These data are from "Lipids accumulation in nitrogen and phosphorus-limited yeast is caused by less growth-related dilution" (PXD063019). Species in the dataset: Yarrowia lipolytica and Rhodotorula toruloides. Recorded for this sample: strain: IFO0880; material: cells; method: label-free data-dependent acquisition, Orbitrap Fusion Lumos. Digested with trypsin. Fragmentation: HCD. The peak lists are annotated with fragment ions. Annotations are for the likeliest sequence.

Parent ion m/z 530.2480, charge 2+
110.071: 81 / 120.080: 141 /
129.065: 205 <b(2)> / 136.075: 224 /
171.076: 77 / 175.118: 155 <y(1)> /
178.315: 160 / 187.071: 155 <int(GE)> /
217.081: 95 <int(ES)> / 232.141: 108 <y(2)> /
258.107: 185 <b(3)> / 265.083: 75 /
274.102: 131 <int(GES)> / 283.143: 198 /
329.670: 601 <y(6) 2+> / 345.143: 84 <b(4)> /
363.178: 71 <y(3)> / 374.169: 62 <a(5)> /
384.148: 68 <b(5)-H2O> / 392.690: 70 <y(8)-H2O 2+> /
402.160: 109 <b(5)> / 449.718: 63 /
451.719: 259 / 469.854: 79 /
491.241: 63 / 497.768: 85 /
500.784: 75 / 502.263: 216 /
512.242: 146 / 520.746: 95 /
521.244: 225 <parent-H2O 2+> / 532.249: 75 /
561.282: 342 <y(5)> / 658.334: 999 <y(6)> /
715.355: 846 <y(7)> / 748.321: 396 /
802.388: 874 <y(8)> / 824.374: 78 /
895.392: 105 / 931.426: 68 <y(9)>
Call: AGESGPPTMGR, probability 99%
Elemental formula: C42H70N14O16S | Mass error: -0.0 ppm | Explained intensity: 67% | Cleavages seen: 8 of 10 | Order not fixed by the main ion series: A1-G2, P7-T8